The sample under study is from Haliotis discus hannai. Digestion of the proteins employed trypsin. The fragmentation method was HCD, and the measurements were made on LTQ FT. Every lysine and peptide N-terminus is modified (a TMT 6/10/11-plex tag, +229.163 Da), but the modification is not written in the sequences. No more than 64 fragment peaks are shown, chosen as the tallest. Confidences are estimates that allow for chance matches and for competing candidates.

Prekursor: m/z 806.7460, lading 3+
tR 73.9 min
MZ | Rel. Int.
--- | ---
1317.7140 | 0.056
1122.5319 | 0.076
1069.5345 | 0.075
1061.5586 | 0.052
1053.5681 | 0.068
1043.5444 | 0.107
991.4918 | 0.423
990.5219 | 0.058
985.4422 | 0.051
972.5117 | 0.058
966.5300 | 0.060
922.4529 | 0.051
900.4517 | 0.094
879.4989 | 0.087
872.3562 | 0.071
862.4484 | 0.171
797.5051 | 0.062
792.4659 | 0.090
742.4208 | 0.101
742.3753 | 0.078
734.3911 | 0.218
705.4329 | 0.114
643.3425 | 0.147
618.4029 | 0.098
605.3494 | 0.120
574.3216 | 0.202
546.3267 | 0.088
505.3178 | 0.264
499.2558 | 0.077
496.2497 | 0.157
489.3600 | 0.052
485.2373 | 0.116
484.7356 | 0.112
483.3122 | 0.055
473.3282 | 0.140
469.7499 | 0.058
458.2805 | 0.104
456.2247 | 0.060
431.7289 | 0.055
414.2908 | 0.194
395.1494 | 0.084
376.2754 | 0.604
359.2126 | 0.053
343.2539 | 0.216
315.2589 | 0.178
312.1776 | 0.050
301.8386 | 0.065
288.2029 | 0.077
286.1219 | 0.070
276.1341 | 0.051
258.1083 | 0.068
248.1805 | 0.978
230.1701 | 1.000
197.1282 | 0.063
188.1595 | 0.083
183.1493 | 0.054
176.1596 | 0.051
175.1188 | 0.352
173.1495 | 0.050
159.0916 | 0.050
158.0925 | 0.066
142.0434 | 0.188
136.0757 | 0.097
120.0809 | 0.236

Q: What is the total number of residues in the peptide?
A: Residue count: 18.

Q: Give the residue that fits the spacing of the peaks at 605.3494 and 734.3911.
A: Between the peaks lies a gap of 129.0417, matching glutamate (E), for which the residue mass is 129.0426.

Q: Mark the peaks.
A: 376.2754 (y1), 505.3178 (y2), 618.4029 (y3), 705.4329 (y4), 792.4659 (y5), 879.4989 (y6), 966.5300 (y7), 343.2539 (b1), 458.2805 (b2), 605.3494 (b3), 734.3911 (b4), 862.4484 (b5), 991.4918 (b6), 315.2589 (a1), 120.0809 (imm F), 230.1701 (tag ion)

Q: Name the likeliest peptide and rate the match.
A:
* LDFEQEM(ox)ATAASSSSLEK (99%)

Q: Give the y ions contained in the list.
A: y1, y2, y3, y4, y5, y6 and y7.

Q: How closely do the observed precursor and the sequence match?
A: +5.1 ppm, based on a calculated m/z of 806.7419.

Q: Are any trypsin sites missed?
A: Missed sites: 0.